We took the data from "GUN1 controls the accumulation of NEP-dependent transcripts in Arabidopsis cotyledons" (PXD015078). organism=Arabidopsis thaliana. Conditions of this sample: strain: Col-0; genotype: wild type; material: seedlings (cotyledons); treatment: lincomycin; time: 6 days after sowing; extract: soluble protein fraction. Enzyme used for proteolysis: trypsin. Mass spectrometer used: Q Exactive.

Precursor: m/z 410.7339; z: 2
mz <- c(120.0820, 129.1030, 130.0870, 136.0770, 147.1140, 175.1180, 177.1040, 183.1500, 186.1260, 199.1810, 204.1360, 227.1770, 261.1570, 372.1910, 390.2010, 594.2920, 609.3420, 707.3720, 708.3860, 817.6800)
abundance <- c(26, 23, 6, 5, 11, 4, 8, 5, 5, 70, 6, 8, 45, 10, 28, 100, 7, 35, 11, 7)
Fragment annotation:
147.1140	y1
204.1360	y2
261.1570	y3
390.2010	y4
594.2920	y6
707.3720	y7
227.1770	b2
129.1030	y1-H2O
130.0870	y1-NH3
186.1260	y2-H2O
372.1910	y4-H2O
199.1810	a2
120.0820	immonium F
Rank 1: LLGFEGGK
Estimated confidence: 0.99
PTMs: none
Chemical formula: C38H61N9O11
Mass error: +5.1 ppm
Bond coverage: 6 of 7
Observed mass: 819.453 Da